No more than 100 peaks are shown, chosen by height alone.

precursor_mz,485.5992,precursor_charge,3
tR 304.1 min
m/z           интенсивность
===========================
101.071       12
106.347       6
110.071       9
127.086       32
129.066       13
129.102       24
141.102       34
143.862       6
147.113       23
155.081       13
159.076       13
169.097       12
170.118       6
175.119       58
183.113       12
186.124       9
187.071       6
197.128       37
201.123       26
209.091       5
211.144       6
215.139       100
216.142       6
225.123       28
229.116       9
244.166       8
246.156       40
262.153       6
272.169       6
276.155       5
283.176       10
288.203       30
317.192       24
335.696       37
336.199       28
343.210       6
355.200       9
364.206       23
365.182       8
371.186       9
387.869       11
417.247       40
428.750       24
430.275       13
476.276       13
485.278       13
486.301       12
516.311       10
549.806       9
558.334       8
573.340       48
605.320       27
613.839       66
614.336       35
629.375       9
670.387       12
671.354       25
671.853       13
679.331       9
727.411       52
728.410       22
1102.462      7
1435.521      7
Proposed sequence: LDQNRAQAQIAAR 0.99
PTMs: none
Elemental formula: C59H103N23O20
Calculated mass: 1453.7750 Da
Precursor mass error: +0.5 ppm
Backbone bonds with an ion: 9 of 12
Observed mass: 1453.776 Da
Order taken from the database: N4-Q7
Peaks accounted for: y11^2 = 613.84, y1 = 175.12, y2 = 246.16, y11^2 iso1 = 614.34, b11^2 = 605.32, a2 = 201.12, y12^2 = 671.35, y3 = 317.19, y4 = 430.28, y12^2 iso1 = 671.85, Q immonium = 101.07, b2 = 229.12, y6 = 629.38, y10^2 = 549.81, y5 = 558.33

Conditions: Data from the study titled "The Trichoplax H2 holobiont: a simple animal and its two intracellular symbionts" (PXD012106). The sample was prepared from Trichoplax sp. H2. The sample: material: whole animals. The sample was digested using trypsin. Acquisition: HCD on Q Exactive.